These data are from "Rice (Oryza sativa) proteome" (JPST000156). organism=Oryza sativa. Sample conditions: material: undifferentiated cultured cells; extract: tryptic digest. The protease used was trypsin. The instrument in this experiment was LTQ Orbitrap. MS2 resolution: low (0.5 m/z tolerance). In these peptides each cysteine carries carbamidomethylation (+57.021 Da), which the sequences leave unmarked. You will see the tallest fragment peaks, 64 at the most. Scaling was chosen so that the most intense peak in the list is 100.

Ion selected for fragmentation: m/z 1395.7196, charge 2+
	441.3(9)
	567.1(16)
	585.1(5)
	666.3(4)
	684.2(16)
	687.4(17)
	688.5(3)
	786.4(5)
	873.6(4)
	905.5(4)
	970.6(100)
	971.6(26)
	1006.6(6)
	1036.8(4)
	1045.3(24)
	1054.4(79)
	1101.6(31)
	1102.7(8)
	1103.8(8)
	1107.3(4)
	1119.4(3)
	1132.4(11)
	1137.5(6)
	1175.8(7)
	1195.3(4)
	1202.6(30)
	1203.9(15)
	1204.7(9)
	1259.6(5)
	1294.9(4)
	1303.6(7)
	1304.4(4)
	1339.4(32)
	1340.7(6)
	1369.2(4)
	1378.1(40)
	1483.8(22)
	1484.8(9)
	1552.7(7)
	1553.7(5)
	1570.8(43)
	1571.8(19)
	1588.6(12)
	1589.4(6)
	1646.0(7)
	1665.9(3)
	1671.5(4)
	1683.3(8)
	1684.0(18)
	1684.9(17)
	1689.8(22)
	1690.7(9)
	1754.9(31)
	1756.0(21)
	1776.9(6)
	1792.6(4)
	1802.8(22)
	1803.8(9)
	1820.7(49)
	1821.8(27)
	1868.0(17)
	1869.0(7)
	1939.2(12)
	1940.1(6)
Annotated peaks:
y6: 687.4
y7: 786.4
y8: 873.6
y9: 970.6
y10: 1101.6
y11: 1202.6
y14: 1483.8
y15: 1570.8
y16: 1684.0
y17: 1754.9
y18: 1868.0
y19: 1939.2
y21²⁺: 1054.4
y23²⁺: 1132.4
y24²⁺: 1175.8
y27²⁺: 1303.6
b5: 441.3
b7: 585.1
b8: 684.2
b12: 1036.8
b18: 1588.6
b19: 1689.8
b20: 1820.7
y15-H2O: 1552.7
y16-H2O: 1665.9
y21-H2O²⁺: 1045.3
y25-H2O²⁺: 1195.3
y27-H2O²⁺: 1294.9
b7-H2O: 567.1
b8-H2O: 666.3
b11-H2O: 905.5
b20-H2O: 1802.8
y28²⁺ or y12: 1339.4
y6 iso1: 688.5
y9 iso1: 971.6
y10 iso1: 1102.7
y14 iso1: 1484.8
y16 iso1: 1684.9
b19 iso1: 1690.7
y17 iso1: 1756.0
b20 iso1: 1821.8
y18 iso1: 1869.0
y19 iso1: 1940.1
Candidates:
1. [+42.0106]-AAAQGSGVPAALALSSGHTMPSVGLGVWR - 99%
Chemical formula: C122H196N36O37S
Mass error: -1.3 ppm
Matched intensity: 82%
Bond coverage: 17 of 28
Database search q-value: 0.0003
Residues whose order the peaks leave open: A1-A2, A3-G5, P9-A10, S16-H18, G24-R29